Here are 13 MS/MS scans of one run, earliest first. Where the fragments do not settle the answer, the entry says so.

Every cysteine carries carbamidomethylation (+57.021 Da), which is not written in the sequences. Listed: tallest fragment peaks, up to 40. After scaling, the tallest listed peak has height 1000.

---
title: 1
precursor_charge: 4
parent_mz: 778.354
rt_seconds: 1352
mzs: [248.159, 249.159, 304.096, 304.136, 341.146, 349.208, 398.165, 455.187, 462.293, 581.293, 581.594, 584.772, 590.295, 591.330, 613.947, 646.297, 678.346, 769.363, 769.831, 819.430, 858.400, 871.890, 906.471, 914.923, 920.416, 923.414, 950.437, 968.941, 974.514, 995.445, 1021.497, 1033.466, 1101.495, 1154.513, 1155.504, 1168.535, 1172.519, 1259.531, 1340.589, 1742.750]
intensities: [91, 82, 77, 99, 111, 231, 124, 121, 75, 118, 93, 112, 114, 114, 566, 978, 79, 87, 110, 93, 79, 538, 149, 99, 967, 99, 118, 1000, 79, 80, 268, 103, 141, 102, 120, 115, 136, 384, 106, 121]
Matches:
1. LYQGQGGPGGEGAPPPEEKPEEEQDRDEL at M+2 90%
Modified residues: none | Formula: C131H198N36O52 | Bonds covered: 8 of 28 | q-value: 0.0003 | Protein match: Endoplasmic reticulum chaperone BIP (Q5FB18)
Identified fragments: y10 at 1259.531, y14 at 1742.750, y14(2+) at 871.890, y14(3+) at 581.594, y15(2+) at 920.416, y15(3+) at 613.947, y16(2+) at 968.941, y16(3+) at 646.297, y21(2+) at 1154.513, b5 at 590.295, b9 at 858.400, b12 at 1101.495, b13 at 1172.519, y17-18(2+) at 995.445, b13-17 at 1155.504, a2 at 249.159, PGGE internal at 341.146, PGGEG internal at 398.165, PPEEK internal at 581.293, PPPEEK internal at 678.346

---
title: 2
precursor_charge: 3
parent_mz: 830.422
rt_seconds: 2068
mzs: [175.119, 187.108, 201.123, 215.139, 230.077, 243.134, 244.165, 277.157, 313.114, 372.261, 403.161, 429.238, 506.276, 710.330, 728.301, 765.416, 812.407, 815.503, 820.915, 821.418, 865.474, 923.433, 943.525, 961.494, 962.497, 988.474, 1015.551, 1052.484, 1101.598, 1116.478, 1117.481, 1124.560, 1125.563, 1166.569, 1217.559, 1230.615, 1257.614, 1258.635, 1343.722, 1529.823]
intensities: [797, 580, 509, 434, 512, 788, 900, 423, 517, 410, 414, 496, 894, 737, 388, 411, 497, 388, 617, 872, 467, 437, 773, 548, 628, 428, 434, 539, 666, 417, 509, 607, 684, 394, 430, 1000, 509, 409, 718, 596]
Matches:
1. DGGTEADITVSVLENGDGSSIVKPK at M+1 90%
Modified residues: none | Formula: C104H174N28O42 | Bonds covered: 9 of 24 | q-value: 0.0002
Identified fragments: y2 at 244.165, y3 at 372.261, y8 at 815.503, y11 at 1101.598, y13 at 1343.722, y15 at 1529.823, y15(2+) at 765.416, y17(2+) at 865.474, b3 at 230.077, b13 at 1258.635, b4-18 at 313.114, DITV internal at 429.238

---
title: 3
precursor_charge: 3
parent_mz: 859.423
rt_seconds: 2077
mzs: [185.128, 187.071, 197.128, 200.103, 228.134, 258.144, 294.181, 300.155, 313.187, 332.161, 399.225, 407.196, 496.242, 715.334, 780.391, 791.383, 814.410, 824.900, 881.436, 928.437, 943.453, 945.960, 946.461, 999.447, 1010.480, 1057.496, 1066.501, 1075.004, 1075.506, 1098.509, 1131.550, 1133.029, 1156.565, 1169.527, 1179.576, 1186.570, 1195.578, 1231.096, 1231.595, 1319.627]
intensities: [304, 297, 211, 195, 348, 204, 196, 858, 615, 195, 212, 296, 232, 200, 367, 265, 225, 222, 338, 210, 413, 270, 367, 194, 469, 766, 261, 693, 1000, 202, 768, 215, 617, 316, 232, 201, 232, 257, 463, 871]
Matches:
1. IAQLEEELEEERTQNELLMEK at M+2 90%
Modified residues: none | Formula: C108H180N28O42S | Bonds covered: 9 of 20 | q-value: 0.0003
Identified fragments: y3 at 407.196, y13(2+) at 824.900, y14(2+) at 881.436, y15(2+) at 945.960, y16(2+) at 1010.480, y17(2+) at 1075.004, y18(2+) at 1131.550, y19(2+) at 1195.578, y20(2+) at 1231.096, b2 at 185.128, b3 at 313.187, y2-18 at 258.144, y17-17(2+) at 1066.501, y19-18(2+) at 1186.570, y15(2+) iso1 at 946.461, y17(2+) iso1 at 1075.506, y20(2+) iso1 at 1231.595

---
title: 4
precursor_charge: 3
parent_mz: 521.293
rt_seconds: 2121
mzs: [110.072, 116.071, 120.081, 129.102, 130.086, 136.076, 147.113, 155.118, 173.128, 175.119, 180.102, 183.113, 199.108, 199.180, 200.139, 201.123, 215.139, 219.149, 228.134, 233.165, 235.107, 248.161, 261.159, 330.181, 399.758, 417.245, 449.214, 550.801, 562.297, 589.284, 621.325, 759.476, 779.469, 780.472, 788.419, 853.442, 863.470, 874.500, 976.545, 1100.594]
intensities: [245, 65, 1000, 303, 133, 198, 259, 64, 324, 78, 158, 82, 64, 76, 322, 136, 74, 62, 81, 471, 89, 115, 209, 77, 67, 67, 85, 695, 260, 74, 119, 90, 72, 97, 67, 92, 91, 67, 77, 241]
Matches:
1. FLSIPEDIRIETK at M+1 99%
Modified residues: none | Formula: C71H117N17O22 | Bonds covered: 6 of 12 | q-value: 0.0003 | Protein match: Glycolipid transfer protein domain-containing protein (pdam_00009637, A0A3M6U0C3)
Identified fragments: y1 at 147.113, y2 at 248.161, y6 at 759.476, y7 at 874.500, y9 at 1100.594, y9(2+) at 550.801, b2 at 261.159, y1-18 at 129.102, y1-17 at 130.086, y2-17(2+) at 116.071, y3-18(2+) at 180.102, b3-18 at 330.181, a2 at 233.165, LS-28 internal at 173.128, LS-18 internal at 183.113, LS internal at 201.123, F immonium at 120.081

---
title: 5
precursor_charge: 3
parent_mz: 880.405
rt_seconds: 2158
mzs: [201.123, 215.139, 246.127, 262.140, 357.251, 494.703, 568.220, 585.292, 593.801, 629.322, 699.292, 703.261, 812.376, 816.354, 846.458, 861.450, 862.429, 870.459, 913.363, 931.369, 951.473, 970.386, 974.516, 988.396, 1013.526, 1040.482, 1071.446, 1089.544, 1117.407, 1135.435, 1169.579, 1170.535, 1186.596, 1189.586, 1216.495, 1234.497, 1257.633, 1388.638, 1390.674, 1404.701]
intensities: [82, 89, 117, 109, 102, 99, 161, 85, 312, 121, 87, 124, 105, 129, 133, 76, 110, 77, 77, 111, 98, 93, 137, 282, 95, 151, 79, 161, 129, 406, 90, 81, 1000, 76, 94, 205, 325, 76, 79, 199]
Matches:
1. EHGTDYLDGM[+15.9949]VFAPDQTQELLDK at M+1 99%
Modified residues: oxidation on M10 | Formula: C114H172N28O42S | Bonds covered: 11 of 22 | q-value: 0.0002
Identified fragments: y2 at 262.140, y7 at 846.458, y8 at 974.516, y9 at 1089.544, y10 at 1186.596, y10(2+) at 593.801, y11 at 1257.633, y11(2+) at 629.322, y12 at 1404.701, b6 at 703.261, b7 at 816.354, b9 at 988.396, b9(2+) at 494.703, b10 at 1135.435, b10(2+) at 568.220, b11 at 1234.497, y10-17 at 1169.579, y10-17(2+) at 585.292, b8-18 at 913.363, b9-18 at 970.386, b11-18 at 1216.495, PDQTQE internal at 699.292

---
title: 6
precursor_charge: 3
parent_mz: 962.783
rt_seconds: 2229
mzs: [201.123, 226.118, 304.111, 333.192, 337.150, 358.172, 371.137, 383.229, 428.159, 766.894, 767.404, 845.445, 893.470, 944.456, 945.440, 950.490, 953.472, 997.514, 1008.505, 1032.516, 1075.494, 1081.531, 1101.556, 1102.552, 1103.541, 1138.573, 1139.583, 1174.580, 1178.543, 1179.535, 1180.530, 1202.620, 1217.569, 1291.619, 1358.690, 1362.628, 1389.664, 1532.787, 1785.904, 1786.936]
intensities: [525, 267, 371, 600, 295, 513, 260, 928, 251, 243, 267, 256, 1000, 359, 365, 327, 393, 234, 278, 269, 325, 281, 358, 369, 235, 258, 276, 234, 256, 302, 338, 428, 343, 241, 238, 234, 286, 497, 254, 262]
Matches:
1. EVCGYNFDNPGVSSGVTGHFTQVVWK at M+2 85%
Modified residues: only the fixed ones | Formula: C129H186N34O40S | Bonds covered: 7 of 25 | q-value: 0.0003 | Protein match: SCP domain-containing protein (pdam_00009144, A0A3M6U7Z6)
Identified fragments: y2 at 333.192, y10 at 1202.620, y14 at 1532.787, y14(2+) at 766.894, y17 at 1785.904, y17(2+) at 893.470, y18(2+) at 950.490, y20(2+) at 1081.531, y21(2+) at 1138.573, b3-18 at 371.137, b4-18 at 428.159, a2 at 201.123

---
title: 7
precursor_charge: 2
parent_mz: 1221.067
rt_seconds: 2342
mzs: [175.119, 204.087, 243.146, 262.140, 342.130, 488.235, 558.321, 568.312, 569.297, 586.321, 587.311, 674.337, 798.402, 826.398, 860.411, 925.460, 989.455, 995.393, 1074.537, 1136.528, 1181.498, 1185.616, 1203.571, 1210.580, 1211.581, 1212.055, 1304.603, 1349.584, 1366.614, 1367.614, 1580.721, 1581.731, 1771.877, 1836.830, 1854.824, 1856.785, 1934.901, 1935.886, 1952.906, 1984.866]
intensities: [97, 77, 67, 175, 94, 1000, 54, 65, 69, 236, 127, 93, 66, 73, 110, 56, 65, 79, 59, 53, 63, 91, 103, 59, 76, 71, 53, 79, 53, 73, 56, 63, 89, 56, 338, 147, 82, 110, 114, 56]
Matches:
1. KNTLEPDFEETFEWSVPEDK at M+1 99%
Modified residues: none | Formula: C110H158N24O39 | Bonds covered: 12 of 19 | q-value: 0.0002 | Protein match: Uncharacterized protein (PMEA_00012855, A0AAU9WVK3)
Identified fragments: y2 at 262.140, y4 at 488.235, y5 at 587.311, y6 at 674.337, y7 at 860.411, y8 at 989.455, y9 at 1136.528, y11 at 1366.614, y15 at 1854.824, b2 at 243.146, b5 at 586.321, b7 at 798.402, b10 at 1203.571, b11 at 1304.603, b13 at 1580.721, b16 at 1952.906, y11-17 at 1349.584, b5-18 at 568.312, b5-17 at 569.297, b15-17 at 1836.830, b16-18 at 1934.901, b16-17 at 1935.886, p-18(2+) at 1211.581, p-17(2+) at 1212.055, EPD internal at 342.130, y11 iso1 at 1367.614, b13 iso1 at 1581.731

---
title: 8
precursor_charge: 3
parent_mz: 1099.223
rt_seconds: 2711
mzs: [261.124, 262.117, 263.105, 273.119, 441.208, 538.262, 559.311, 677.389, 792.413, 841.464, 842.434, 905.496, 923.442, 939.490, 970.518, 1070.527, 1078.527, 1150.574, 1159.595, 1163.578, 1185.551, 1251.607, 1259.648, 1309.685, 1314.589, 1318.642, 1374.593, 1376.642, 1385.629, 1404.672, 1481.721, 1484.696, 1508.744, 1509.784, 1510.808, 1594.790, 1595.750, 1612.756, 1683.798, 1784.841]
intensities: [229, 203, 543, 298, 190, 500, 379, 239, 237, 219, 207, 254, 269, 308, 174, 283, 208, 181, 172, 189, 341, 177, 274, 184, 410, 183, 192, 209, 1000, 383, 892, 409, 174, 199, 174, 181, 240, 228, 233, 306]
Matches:
1. KLEELNDKLQNAITAQVAEDFMDTTTNLK at M+2 90%
Modified residues: none | Formula: C141H233N37O51S | Bonds covered: 13 of 28 | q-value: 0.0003
Identified fragments: y6 at 677.389, y7 at 792.413, y8 at 923.442, y9 at 1070.527, y10 at 1185.551, y11 at 1314.589, y12 at 1385.629, y13 at 1484.696, y14 at 1612.756, y15 at 1683.798, y16 at 1784.841, b7 at 842.434, b8 at 970.518, b15(2+) at 841.464, b16(2+) at 905.496, y5-17 at 559.311, y14-17 at 1595.750, b27-18(2+) at 1508.744, DF internal at 263.105

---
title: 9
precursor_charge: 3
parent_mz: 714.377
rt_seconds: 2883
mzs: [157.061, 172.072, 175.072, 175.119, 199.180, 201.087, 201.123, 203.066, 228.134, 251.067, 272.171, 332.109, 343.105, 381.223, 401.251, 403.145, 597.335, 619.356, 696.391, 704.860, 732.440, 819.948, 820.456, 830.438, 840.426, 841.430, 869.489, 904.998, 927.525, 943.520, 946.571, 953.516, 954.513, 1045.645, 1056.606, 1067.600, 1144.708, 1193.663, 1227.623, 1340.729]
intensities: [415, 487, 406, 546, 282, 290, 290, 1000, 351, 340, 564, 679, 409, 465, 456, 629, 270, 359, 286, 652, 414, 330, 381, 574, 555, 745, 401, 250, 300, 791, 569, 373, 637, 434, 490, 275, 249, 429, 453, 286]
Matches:
1. GNFSDSLQM[+15.9949]VVTILTTNRK at M+1 90%
Modified residues: oxidation on M9 | Formula: C91H154N26O31S | Bonds covered: 6 of 18 | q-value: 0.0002
Identified fragments: y5 at 619.356, y6 at 732.440, y8 at 946.571, y9 at 1045.645, y10 at 1144.708, b2 at 172.072

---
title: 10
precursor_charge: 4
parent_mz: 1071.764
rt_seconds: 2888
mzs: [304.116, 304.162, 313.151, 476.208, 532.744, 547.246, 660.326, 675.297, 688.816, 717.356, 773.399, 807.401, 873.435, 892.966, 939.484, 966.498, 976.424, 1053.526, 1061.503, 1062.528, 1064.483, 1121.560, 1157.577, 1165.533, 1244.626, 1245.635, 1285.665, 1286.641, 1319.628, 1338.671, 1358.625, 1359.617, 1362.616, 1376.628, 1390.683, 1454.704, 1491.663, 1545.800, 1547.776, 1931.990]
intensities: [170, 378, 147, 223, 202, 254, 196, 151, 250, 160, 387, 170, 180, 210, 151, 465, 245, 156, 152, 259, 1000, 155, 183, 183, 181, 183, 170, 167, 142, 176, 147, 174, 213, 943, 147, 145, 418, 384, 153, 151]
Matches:
1. IMKPPHGCPLGDLLPAAFPETFCGSVDPNTPCFLAGDER 40%
Identified fragments: y2 at 304.162, y4 at 476.208, y5 at 547.246, y6 at 660.326, y7 at 807.401, y9 at 1064.483, y9(2+) at 532.744, y10 at 1165.533, y12 at 1376.628, y12(2+) at 688.816, y13 at 1491.663, b27(2+) at 1454.704, y12-18 at 1358.625, y12-17 at 1359.617, b20-18(2+) at 1062.528, PNT internal at 313.151

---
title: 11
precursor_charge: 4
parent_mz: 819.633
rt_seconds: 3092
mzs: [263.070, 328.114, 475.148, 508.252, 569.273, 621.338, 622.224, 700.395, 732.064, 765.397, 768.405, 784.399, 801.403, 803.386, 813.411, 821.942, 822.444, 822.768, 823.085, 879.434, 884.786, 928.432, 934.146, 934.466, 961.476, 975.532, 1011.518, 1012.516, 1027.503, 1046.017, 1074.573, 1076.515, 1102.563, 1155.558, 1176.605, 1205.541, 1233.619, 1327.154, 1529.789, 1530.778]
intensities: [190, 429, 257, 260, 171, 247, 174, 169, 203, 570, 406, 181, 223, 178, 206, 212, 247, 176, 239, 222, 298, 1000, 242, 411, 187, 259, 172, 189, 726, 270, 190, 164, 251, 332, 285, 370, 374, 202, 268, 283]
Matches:
1. DPDM[+15.9949]FWDFITLRPETTHQVCFLFADR at M+2 98%
Modified residues: oxidation on M4 | Formula: C149H213N37O43S2 | Bonds covered: 13 of 25 | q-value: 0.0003
Identified fragments: y4 at 508.252, y5 at 621.338, y6 at 768.405, y7 at 928.432, y8 at 1027.503, y9 at 1155.558, y17(2+) at 1046.017, y18(2+) at 1102.563, y19(3+) at 784.399, y20(2+) at 1233.619, y21(3+) at 884.786, b3 at 328.114, b4 at 475.148, b5 at 622.224, y9-18(2+) at 569.273, y13-18(2+) at 803.386, DM[+15.9949] internal at 263.070

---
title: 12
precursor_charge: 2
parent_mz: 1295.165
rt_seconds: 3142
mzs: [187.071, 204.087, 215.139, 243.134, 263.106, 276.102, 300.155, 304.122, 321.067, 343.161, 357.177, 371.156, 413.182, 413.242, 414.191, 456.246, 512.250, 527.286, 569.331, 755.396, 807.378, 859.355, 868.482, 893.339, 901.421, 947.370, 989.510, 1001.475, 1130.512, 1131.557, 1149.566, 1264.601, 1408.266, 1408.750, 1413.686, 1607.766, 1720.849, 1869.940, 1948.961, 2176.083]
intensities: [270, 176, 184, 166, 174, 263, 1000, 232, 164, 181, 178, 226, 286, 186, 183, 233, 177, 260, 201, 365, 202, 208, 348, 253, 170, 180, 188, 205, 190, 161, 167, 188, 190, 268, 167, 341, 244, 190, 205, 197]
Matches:
1. GELIGGIDIITELDKDGELESTLTG at M+1 90%
Modified residues: none | Formula: C111H186N26O44 | Bonds covered: 10 of 24 | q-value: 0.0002 | Protein match: Thioredoxin domain-containing protein (pdam_00002156, A0A3M6U1M0)
Identified fragments: y11 at 1149.566, y12 at 1264.601, y15 at 1607.766, y16 at 1720.849, y18 at 1948.961, y21 at 2176.083, b2 at 187.071, b3 at 300.155, b4 at 413.242, b6 at 527.286, b8 at 755.396, b9 at 868.482, y11-18 at 1131.557, IT internal at 215.139, EL internal at 243.134, GGID internal at 343.161

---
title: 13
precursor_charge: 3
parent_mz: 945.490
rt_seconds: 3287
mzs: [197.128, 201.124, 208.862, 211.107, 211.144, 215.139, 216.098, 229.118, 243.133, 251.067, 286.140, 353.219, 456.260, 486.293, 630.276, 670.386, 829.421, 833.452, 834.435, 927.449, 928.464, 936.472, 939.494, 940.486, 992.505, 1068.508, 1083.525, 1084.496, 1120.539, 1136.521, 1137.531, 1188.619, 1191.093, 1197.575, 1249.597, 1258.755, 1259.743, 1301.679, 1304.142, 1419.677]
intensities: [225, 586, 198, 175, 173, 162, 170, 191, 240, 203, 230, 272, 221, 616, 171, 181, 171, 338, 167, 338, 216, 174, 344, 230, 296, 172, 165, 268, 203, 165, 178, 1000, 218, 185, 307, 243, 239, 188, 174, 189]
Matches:
1. YLFNVAYGVGKAATDRMAADMAVELR at M+2 35%
Identified fragments: b8 at 928.464

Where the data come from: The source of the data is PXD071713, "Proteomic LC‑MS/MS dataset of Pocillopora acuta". The biological material was derived from Pocillopora acuta. Sample conditions: material: whole larvae (pool of 10); time: stage 4 settler. Cleavage enzyme: trypsin. The instrument in this experiment was Q Exactive HF; ions were fragmented by HCD.